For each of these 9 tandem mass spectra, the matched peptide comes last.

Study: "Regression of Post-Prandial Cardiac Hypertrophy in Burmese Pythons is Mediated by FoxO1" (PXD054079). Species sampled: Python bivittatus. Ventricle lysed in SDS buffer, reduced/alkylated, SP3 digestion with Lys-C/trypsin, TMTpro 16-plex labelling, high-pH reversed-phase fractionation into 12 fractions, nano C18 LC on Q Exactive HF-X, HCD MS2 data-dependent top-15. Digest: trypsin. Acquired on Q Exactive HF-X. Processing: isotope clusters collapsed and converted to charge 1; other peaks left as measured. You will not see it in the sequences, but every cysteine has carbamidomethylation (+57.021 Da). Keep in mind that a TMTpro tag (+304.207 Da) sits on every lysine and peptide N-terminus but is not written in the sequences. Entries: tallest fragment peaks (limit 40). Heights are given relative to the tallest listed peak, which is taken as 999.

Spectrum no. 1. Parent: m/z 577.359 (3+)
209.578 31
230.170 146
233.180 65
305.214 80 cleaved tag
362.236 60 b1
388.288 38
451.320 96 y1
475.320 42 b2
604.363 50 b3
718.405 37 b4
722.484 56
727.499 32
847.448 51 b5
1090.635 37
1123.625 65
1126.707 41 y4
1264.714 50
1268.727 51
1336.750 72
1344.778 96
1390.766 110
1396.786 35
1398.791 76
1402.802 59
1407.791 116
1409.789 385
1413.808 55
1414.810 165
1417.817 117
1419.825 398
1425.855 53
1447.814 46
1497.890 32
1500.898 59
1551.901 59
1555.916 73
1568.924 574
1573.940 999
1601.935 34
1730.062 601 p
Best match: GIENEKK 90%
Chemical formula: C58[13C]21H135N13[15N]6O22; Calculated monoisotopic mass: 1729.0556 Da; Matched intensity: 20%; Bonds covered: 6 of 6; Protein: ATP synthase subunit b (ATP5PB, A0A9F2KV11); Neutral mass: 1729.055 Da; Order not shown by the fragments: none

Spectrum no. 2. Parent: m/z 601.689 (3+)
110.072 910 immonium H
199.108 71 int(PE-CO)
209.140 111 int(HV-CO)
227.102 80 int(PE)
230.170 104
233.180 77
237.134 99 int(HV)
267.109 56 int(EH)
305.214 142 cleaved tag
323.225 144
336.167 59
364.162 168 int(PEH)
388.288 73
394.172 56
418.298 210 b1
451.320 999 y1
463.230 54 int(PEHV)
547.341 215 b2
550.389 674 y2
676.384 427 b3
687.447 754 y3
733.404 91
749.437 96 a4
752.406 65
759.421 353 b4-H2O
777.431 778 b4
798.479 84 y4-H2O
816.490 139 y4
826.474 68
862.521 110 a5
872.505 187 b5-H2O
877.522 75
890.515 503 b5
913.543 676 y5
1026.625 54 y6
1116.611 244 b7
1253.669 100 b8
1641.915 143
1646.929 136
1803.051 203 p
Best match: LEETLPEHVK 99%
Chemical formula: C69[13C]14H137N15[15N]4O24; Calculated monoisotopic mass: 1802.0435 Da; Matched intensity: 89%; Bonds covered: 9 of 9; Protein: LOW QUALITY PROTEIN: synemin (SYNM, A0A9F2R8W2); Neutral mass: 1802.045 Da; Order not shown by the fragments: none

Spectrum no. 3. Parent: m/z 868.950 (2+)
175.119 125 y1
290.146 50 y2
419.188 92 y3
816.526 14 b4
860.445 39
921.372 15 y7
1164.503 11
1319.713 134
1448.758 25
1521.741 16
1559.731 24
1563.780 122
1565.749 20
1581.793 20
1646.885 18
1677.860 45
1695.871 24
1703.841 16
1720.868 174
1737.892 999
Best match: IRLECQVDEDR 90%
Chemical formula: C65[13C]7H122N20[15N]2O25S; Calculated monoisotopic mass: 1735.8848 Da; Matched intensity: 15%; Bonds covered: 4 of 10; Protein: Titin (TTN, A0A9F5I8Y1); Neutral mass: 1735.885 Da; Order not shown by the fragments: I1-E4, C5-D8

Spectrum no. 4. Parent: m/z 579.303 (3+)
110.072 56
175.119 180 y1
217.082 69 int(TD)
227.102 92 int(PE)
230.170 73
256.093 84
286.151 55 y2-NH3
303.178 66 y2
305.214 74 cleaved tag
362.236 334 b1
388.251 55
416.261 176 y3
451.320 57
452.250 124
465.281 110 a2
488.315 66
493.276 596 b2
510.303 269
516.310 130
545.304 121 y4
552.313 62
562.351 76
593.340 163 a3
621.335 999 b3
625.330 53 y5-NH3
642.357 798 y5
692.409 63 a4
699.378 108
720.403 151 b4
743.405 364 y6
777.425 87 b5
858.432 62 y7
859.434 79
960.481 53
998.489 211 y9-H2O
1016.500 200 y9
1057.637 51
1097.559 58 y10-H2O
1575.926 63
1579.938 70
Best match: GMQVGTDTPEIQR 99%
Chemical formula: C66[13C]7H123N19[15N]2O25S; Calculated monoisotopic mass: 1734.8895 Da; Matched intensity: 77%; Bonds covered: 12 of 12; Protein: Nebulette isoform X1 (NEBL, A0A9F2NVJ8); Neutral mass: 1734.887 Da; Order not shown by the fragments: none

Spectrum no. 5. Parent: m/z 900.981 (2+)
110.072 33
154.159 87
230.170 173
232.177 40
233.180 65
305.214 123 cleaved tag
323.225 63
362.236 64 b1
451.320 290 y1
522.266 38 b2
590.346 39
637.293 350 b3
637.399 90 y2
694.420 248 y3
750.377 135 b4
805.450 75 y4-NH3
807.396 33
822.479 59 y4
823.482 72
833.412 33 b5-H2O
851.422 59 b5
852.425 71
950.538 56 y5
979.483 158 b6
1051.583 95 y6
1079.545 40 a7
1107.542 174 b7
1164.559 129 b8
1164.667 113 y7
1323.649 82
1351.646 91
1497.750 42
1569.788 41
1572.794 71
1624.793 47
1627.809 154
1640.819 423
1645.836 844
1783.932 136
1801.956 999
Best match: GCDLTQQGWK 99%
Chemical formula: C66[13C]14H127N17[15N]4O23S; Calculated monoisotopic mass: 1799.9485 Da; Matched intensity: 39%; Bonds covered: 9 of 9; Protein: MICOS complex subunit MIC13 (CUNH19orf70, A0A9F2R9T9); Neutral mass: 1799.947 Da; Order not shown by the fragments: none

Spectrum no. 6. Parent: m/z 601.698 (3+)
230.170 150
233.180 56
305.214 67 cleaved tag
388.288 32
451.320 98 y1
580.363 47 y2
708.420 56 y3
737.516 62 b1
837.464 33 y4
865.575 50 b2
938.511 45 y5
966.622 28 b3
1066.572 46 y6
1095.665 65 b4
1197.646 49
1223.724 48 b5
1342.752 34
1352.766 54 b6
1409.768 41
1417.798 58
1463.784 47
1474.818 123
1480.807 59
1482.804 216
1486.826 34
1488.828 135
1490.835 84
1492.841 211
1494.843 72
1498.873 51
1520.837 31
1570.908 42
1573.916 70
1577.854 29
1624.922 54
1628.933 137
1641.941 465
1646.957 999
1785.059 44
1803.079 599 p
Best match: KQTEQEK 90%
Chemical formula: C60[13C]21H138N14[15N]6O24; Calculated monoisotopic mass: 1802.0719 Da; Matched intensity: 28%; Bonds covered: 6 of 6; Protein: Myosin heavy chain, cardiac muscle isoform isoform X3 (LOC103050634, A0A9F2QWV4); Neutral mass: 1802.072 Da; Order not shown by the fragments: none

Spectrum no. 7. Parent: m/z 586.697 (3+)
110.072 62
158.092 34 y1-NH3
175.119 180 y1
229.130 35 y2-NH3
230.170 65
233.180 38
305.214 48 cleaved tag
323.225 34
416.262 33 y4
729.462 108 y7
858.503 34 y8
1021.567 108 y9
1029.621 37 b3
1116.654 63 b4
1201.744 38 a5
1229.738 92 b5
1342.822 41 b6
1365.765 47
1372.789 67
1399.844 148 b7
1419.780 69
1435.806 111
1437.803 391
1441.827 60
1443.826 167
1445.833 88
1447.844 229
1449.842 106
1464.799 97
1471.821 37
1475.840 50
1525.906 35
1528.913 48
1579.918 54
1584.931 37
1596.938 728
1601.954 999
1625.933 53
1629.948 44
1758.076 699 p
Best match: KYESLLGLAR 99%
Chemical formula: C68[13C]14H138N16[15N]4O21; Calculated monoisotopic mass: 1757.0697 Da; Matched intensity: 31%; Bonds covered: 8 of 9; Protein: Arfaptin-2 isoform X1 (ARFIP2, A0A9F2RBM7); Neutral mass: 1757.069 Da; Order not shown by the fragments: L8-A9

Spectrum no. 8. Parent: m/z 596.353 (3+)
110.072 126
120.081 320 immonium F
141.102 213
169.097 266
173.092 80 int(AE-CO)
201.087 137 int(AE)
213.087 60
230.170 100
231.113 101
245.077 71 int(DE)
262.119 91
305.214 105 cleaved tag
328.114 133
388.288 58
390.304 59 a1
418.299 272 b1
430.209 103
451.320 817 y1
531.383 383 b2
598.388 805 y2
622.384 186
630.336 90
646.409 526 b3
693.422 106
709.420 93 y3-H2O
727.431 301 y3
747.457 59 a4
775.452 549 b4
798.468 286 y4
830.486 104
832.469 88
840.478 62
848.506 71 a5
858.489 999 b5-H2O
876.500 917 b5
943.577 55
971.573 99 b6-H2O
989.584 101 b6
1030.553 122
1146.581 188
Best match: LIDETLAEFK 99%
Chemical formula: C70[13C]14H137N13[15N]4O24; Calculated monoisotopic mass: 1786.0373 Da; Matched intensity: 76%; Bonds covered: 9 of 9; Protein: hexokinase (HK1, A0A9F2KVR1); Neutral mass: 1786.037 Da; Order not shown by the fragments: none

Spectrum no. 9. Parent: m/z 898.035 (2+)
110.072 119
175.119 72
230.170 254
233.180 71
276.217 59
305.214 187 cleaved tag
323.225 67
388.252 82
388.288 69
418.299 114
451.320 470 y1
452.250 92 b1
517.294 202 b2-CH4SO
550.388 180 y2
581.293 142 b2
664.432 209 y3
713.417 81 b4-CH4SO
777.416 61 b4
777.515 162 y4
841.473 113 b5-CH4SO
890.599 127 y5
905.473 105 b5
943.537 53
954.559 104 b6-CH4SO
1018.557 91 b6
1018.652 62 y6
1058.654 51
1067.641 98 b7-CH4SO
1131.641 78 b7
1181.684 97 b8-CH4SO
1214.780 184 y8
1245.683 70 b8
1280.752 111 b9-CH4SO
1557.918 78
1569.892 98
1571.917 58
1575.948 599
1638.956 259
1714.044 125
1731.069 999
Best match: M(+15.99)EPVQLLNVK 99%
Chemical formula: C68[13C]14H141N15[15N]4O22S; Calculated monoisotopic mass: 1794.0570 Da; Matched intensity: 48%; Bonds covered: 8 of 9; Protein: A-kinase anchor protein 12 isoform X1 (AKAP12, A0A9F3QTQ0); Neutral mass: 1794.055 Da; Order not shown by the fragments: P3-V4